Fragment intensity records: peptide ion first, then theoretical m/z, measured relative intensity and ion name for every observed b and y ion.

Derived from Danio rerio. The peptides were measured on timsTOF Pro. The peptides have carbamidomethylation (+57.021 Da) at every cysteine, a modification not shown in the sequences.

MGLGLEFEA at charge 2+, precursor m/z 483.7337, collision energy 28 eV
mass=189.07, height=51 "b2"
mass=219.10, height=15 "y2"
mass=302.15, height=19 "b3"
mass=359.17, height=100 "b4"
mass=366.17, height=29 "y3"
mass=472.26, height=43 "b5"
mass=495.21, height=18 "y4"
mass=601.30, height=22 "b6"
mass=608.29, height=38 "y5"
mass=665.31, height=37 "y6"
mass=748.37, height=25 "b7"
mass=877.41, height=9 "b8"

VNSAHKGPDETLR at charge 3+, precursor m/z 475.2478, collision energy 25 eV
mass=301.15, height=43 "b3"
mass=365.69, height=72 "y6++"
mass=518.29, height=35 "y4"
mass=526.78, height=75 "y9++"
mass=562.30, height=35 "y10++"
mass=605.81, height=83 "y11++"
mass=633.32, height=79 "y5"
mass=662.83, height=100 "y12++"
mass=694.36, height=12 "b7"
mass=730.37, height=69 "y6"
mass=787.39, height=48 "y7"
mass=915.49, height=17 "y8"
mass=1052.55, height=47 "y9"

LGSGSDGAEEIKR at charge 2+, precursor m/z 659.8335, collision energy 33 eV
mass=303.21, height=72 "y2"
mass=402.20, height=60 "b5"
mass=416.30, height=42 "y3"
mass=517.23, height=34 "b6"
mass=545.34, height=17 "y4"
mass=674.38, height=100 "y5"
mass=745.42, height=92 "y6"
mass=802.44, height=94 "y7"
mass=903.37, height=49 "b10"
mass=917.47, height=57 "y8"
mass=1004.50, height=26 "y9"
mass=1205.58, height=42 "y12"

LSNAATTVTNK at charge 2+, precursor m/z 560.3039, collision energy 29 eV
mass=261.16, height=32 "y2"
mass=315.17, height=26 "b3"
mass=362.20, height=42 "y3"
mass=386.20, height=73 "b4"
mass=457.24, height=25 "b5"
mass=461.27, height=42 "y4"
mass=558.29, height=21 "b6"
mass=562.32, height=100 "y5"
mass=659.34, height=21 "b7"
mass=663.37, height=94 "y6"
mass=734.40, height=47 "y7"
mass=805.44, height=77 "y8"
mass=919.48, height=29 "y9"
mass=973.49, height=6 "b10"
mass=1006.52, height=37 "y10"

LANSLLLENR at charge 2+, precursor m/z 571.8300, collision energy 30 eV
mass=289.16, height=18 "y2"
mass=299.17, height=26 "b3"
mass=386.20, height=25 "b4"
mass=418.20, height=54 "y3"
mass=499.29, height=21 "b5"
mass=531.29, height=100 "y4"
mass=612.37, height=12 "b6"
mass=644.37, height=33 "y5"
mass=725.46, height=11 "b7"
mass=757.46, height=29 "y6"
mass=844.49, height=23 "y7"
mass=854.50, height=10 "b8"
mass=958.53, height=14 "y8"
mass=968.54, height=22 "b9"
mass=1029.57, height=24 "y9"

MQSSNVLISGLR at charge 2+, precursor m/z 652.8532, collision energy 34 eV
mass=260.11, height=11 "b2"
mass=288.20, height=4 "y2"
mass=345.22, height=17 "y3"
mass=347.14, height=21 "b3"
mass=432.26, height=45 "y4"
mass=434.17, height=18 "b4"
mass=545.34, height=35 "y5"
mass=548.21, height=4 "b5"
mass=647.28, height=27 "b6"
mass=658.42, height=100 "y6"
mass=757.49, height=24 "y7"
mass=760.37, height=12 "b7"
mass=871.54, height=31 "y8"
mass=873.45, height=9 "b8"
mass=958.57, height=29 "y9"
mass=960.48, height=8 "b9"
mass=1017.50, height=11 "b10"
mass=1045.60, height=68 "y10"
mass=1173.66, height=8 "y11"

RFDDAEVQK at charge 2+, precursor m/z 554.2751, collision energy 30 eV
mass=374.24, height=67 "y3"
mass=419.20, height=54 "b3"
mass=534.23, height=48 "b4"
mass=574.32, height=49 "y5"
mass=605.27, height=45 "b5"
mass=734.31, height=100 "b6"
mass=804.37, height=82 "y7"
mass=833.38, height=78 "b7"
mass=951.44, height=60 "y8"
mass=961.44, height=76 "b8"

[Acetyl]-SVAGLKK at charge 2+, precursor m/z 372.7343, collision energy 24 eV
mass=229.12, height=17 "b2"
mass=275.21, height=18 "y2"
mass=357.18, height=22 "b4"
mass=388.29, height=24 "y3"
mass=445.31, height=88 "y4"
mass=516.35, height=100 "y5"
mass=615.42, height=27 "y6"

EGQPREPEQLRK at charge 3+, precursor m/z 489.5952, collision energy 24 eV
mass=303.21, height=17 "y2"
mass=315.13, height=100 "b3"
mass=337.20, height=60 "y5++"
mass=349.17, height=35 "b6++"
mass=385.73, height=79 "y6++"
mass=416.30, height=57 "y3"
mass=450.25, height=50 "y7++"
mass=528.30, height=54 "y8++"
mass=544.36, height=76 "y4"
mass=568.28, height=23 "b5"
mass=576.83, height=88 "y9++"
mass=640.86, height=30 "y10++"
mass=660.84, height=18 "b11++"
mass=669.37, height=83 "y11++"
mass=673.40, height=16 "y5"
mass=697.33, height=19 "b6"
mass=770.45, height=46 "y6"
mass=794.38, height=8 "b7"
mass=899.49, height=30 "y7"

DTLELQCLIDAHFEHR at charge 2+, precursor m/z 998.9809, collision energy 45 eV
mass=312.18, height=26 "y2"
mass=330.17, height=74 "b3"
mass=441.22, height=75 "y3"
mass=459.21, height=100 "b4"
mass=572.29, height=51 "b5"
mass=588.29, height=63 "y4"
mass=700.35, height=26 "b6"
mass=725.35, height=94 "y5"
mass=796.38, height=72 "y6"
mass=911.41, height=47 "y7"
mass=973.47, height=43 "b8"
mass=1024.50, height=18 "y8"
mass=1086.55, height=13 "b9"
mass=1137.58, height=35 "y9"
mass=1297.61, height=26 "y10"

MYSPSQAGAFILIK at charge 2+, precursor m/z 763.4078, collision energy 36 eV
mass=295.11, height=50 "b2"
mass=382.14, height=52 "b3"
mass=486.36, height=20 "y4"
mass=566.23, height=66 "b5"
mass=633.43, height=30 "y5"
mass=761.49, height=57 "y7"
mass=765.32, height=30 "b7"
mass=832.53, height=100 "y8"
mass=893.38, height=73 "b9"
mass=960.59, height=95 "y9"
mass=1047.62, height=52 "y10"

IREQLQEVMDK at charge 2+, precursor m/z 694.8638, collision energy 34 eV
mass=262.14, height=37 "y2"
mass=270.19, height=7 "b2"
mass=393.18, height=100 "y3"
mass=399.24, height=25 "b3"
mass=492.25, height=41 "y4"
mass=527.29, height=35 "b4"
mass=621.29, height=35 "y5"
mass=640.38, height=29 "b5"
mass=749.35, height=46 "y6"
mass=768.44, height=87 "b6"
mass=862.43, height=25 "y7"
mass=897.48, height=75 "b7"
mass=990.49, height=12 "y8"
mass=996.55, height=41 "b8"
mass=1119.54, height=17 "y9"
mass=1127.59, height=22 "b9"
mass=1242.61, height=61 "b10"

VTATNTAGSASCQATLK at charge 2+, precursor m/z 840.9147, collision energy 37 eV
mass=361.24, height=86 "y3"
mass=373.21, height=71 "b4"
mass=432.28, height=88 "y4"
mass=487.25, height=100 "b5"
mass=560.34, height=12 "y5"
mass=588.30, height=12 "b6"
mass=659.34, height=77 "b7"
mass=716.36, height=12 "b8"
mass=720.37, height=34 "y6"
mass=803.39, height=44 "b9"
mass=807.40, height=62 "y7"
mass=874.43, height=36 "b10"
mass=878.44, height=44 "y8"
mass=965.47, height=14 "y9"
mass=1022.49, height=51 "y10"
mass=1093.53, height=56 "y11"
mass=1194.58, height=62 "y12"
mass=1308.62, height=14 "y13"
mass=1480.71, height=12 "y15"

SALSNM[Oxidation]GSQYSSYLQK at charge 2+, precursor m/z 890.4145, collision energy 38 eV
mass=272.16, height=40 "b3"
mass=275.17, height=100 "y2"
mass=359.19, height=49 "b4"
mass=388.26, height=31 "y3"
mass=473.24, height=22 "b5"
mass=551.32, height=9 "y4"
mass=620.27, height=50 "b6"
mass=638.35, height=37 "y5"
mass=677.29, height=19 "b7"
mass=725.38, height=21 "y6"
mass=764.32, height=36 "b8"
mass=888.45, height=12 "y7"
mass=892.38, height=25 "b9"
mass=1016.50, height=40 "y8"
mass=1055.45, height=21 "b10"
mass=1103.54, height=10 "y9"
mass=1142.48, height=36 "b11"
mass=1160.56, height=37 "y10"
mass=1307.59, height=10 "y11"
mass=1392.57, height=23 "b13"